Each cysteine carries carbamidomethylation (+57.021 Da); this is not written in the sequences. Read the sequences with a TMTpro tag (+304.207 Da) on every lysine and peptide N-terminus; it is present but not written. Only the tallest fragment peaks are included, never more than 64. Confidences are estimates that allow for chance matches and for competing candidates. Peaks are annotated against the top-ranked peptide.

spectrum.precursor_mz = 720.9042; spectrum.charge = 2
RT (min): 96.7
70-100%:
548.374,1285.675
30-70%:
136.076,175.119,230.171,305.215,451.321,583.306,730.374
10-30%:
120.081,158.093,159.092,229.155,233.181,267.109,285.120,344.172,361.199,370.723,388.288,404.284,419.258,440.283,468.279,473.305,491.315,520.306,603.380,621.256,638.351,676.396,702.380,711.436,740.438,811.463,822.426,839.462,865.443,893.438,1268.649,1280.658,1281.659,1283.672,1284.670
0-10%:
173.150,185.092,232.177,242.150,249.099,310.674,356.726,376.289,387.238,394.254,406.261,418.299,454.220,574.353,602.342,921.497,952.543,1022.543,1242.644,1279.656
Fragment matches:
mz,ion
305.215,intact tag
175.119,y1
136.076,imm Y
676.396,b4
158.093,y1-NH3
839.462,b5
344.172,y2-NH3
159.092,imm W
419.258,b1
361.199,y2
520.306,b2
811.463,a5
822.426,y6
1022.543,y8
921.497,y7
952.543,b6
602.342,y4
Leading candidate: NTVGYLQWR
Estimated probability: 0.99
Monoisotopic mass: 1439.7846 Da | Mass error: +6.4 ppm | Cleavages seen: 8 of 8 | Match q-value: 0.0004 | From protein: DnaJ homolog subfamily C member 11 (Dnajc11, A6IUF7) | Position in protein: 265-273 | Observed mass: 1439.794 Da | Order taken from the database: none

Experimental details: The sample was obtained from Rattus norvegicus. Experimental condition: material: whole brain. Enzymatic digestion was performed using trypsin. Measured on Orbitrap Fusion (HCD).